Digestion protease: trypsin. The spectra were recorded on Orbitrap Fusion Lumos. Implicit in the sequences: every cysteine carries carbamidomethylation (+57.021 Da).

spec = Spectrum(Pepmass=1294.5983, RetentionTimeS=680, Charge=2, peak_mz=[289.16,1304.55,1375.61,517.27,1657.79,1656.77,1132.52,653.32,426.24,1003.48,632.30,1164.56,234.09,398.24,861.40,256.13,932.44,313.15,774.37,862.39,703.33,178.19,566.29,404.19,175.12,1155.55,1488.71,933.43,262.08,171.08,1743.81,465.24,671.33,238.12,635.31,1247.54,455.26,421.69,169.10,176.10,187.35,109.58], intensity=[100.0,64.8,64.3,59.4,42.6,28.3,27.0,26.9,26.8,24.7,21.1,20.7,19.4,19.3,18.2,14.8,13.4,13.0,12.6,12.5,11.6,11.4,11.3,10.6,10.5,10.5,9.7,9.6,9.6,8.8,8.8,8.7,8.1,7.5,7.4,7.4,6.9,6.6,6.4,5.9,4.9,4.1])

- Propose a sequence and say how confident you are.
  CTPGTGLGTSPALAGDEAASAADLDNR - 99%

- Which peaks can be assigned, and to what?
  internal PA (169.10), y1+ (175.12), a2+ (234.09), internal TPG-H2O (238.12), internal TPG (256.13), b2+ (262.08), y2+ (289.16), internal PGTG (313.15), y3+ (404.19), internal PGTGL (426.24), y4+ (517.27), y5+ (632.30), y6+ (703.33), y7+ (774.37), y8+ (861.40), y9+ (932.44), y10+ (1003.48), y11+ (1132.52), y25-NH3++ (1155.55), y12+ (1247.54), y13+ (1304.55), y14+ (1375.61), y15+ (1488.71), b18+ (1656.77), b18+ M+1 (1657.79), y18+ (1743.81)